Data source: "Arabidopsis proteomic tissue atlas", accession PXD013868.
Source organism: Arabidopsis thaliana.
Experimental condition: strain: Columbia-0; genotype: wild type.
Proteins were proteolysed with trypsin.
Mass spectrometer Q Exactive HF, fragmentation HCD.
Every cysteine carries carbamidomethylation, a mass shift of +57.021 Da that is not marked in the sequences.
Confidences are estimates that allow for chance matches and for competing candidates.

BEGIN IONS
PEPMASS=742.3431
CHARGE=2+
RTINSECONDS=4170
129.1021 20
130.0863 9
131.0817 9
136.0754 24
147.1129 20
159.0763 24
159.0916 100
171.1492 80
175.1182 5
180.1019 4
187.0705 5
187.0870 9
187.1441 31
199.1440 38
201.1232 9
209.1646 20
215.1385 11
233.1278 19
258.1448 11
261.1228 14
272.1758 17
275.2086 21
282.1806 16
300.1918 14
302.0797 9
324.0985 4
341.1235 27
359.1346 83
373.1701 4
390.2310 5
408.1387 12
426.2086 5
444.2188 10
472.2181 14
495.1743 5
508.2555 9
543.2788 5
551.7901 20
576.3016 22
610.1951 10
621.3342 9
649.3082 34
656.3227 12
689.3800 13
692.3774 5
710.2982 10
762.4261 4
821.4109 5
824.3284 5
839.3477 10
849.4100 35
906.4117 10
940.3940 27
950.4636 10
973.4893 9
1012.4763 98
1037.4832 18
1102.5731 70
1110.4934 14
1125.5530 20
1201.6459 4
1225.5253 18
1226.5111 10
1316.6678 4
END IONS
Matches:
* GDWIYCIGEDKK 0.90
Mods: only the fixed ones
Elemental formula: C66H98N16O21S
Monoisotopic mass: 1482.6813 Da
Error: -6.5 ppm
Matched intensity: 43%
Cleavages seen: 9 of 11
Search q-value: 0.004
Observed mass: 1482.672 Da
Stretches of unproven order: G1-D2, G8-E9
What each peak is:
ion	m/z
W immonium	159.0916
y8	1012.4763
b3	359.1346
y7	849.4100
b3-H2O	341.1235
Y immonium	136.0754
y5	576.3016
y2	275.2086
y1	147.1129
y9	1125.5530
y1-H2O	129.1021
b4	472.2181
y6	689.3800
y10²⁺	656.3227
y1-NH3	130.0863
y3	390.2310
GE internal	187.0705
YC internal	324.0985
Likely also present: SAVDGLTEMSESEK, 2+, precursor 741.83. Ions: b2 159.0763, b3 258.1448, b4 373.1701, b6 543.2788, y6 710.2982, y7 839.3477, y8 940.3940, y10 1110.4934, y11 1225.5253